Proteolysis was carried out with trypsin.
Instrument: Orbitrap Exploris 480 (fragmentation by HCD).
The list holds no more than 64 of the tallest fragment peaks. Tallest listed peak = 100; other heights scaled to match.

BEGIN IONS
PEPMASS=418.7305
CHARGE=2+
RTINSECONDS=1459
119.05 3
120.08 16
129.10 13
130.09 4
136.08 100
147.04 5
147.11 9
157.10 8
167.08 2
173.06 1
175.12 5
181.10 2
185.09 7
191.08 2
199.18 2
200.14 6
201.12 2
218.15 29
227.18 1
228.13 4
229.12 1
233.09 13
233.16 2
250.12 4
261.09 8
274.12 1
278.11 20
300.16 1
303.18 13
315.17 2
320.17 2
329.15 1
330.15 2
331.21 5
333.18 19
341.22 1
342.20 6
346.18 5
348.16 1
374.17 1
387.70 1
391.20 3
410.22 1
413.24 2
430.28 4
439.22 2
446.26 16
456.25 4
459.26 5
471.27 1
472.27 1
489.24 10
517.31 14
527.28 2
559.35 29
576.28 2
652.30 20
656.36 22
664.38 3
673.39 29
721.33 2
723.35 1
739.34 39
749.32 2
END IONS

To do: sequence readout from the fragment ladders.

The precursor is at m/z 418.7305, its charge is 2+, and its neutral mass is 835.446 Da.

y series, read from the C-terminus, beginning at water plus a proton (19.018):
y1 147.11: +128.09 = K
y2 218.15: +71.04 = A
y3 333.18: +115.03 = D
y4 446.26: +113.08 = L/I
y5 559.35: +113.09 = L/I
y6 673.39: +114.04 = N
Final y -> MH+: 163.06 = Y

b series read N-terminus first; origin at a proton (1.007):
b2 278.11: +277.10 = possibly N + Y
b3 391.20: +113.09 = L/I

Calculated mass 835.444 Da; matched peptide YNLLDAK. The mass differences alone cannot distinguish L from I.

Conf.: 99%
Peak labels: y1-H2O at 129.10; y1-NH3 at 130.09; imm(Y) at 136.08; y1 at 147.11; int LL-CO at 199.18; y2-H2O at 200.14; y2-NH3 at 201.12; y2 at 218.15; int LL at 227.18; int NL at 228.13; int LD at 229.12; a2 at 250.12; b2-NH3 at 261.09; b2 at 278.11; int LDA at 300.16; y3-H2O at 315.17; y3 at 333.18; int NLL at 341.22; int LLD at 342.20; b3-NH3 at 374.17; b3 at 391.20; precursor-NH3^2 at 410.22; int LLDA at 413.24; y4 at 446.26; int NLLD at 456.25; y5 at 559.35; y6-NH3 at 656.36; y6 at 673.39